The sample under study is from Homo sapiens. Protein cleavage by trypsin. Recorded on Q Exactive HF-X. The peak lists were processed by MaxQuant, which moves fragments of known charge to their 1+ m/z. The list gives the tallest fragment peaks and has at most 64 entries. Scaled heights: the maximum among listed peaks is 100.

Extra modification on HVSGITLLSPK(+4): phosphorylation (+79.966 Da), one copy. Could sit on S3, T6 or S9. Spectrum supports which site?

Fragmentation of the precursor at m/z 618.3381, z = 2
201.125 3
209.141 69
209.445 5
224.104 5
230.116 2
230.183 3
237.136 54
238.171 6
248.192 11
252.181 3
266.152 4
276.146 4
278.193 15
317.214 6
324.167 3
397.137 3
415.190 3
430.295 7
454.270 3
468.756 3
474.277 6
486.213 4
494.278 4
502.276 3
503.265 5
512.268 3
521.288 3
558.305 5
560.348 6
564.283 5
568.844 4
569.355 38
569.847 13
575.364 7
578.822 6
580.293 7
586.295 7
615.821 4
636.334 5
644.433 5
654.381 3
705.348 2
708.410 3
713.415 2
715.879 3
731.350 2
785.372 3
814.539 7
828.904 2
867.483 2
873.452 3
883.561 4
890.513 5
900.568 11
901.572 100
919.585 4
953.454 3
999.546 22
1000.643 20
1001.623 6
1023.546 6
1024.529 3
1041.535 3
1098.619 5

ion(s): y3 at 415.190 and b7 at 708.410 | fits: S9 | does not fit: T6. Putting the modification on S9 matches b3 at 324.167, y3 at 415.190 and b7 at 708.410; putting it on S3 does not. The modification lies on S9, hence HVSGITLLS(ph)PK(+4).

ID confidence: 0.99
Fragment annotation:
248.192 y2
415.190 y3
999.546 y9
1098.619 y10
237.136 b2
324.167 b3
494.278 b5
708.410 b7
230.183 y2-H2O
317.214 y3-H3PO4
430.295 y4-H3PO4
644.433 y6-H3PO4
814.539 y8-H3PO4
901.572 y9-H3PO4
1000.643 y10-H3PO4
890.513 b9-H3PO4
209.141 a2
569.355 precursor-H3PO4++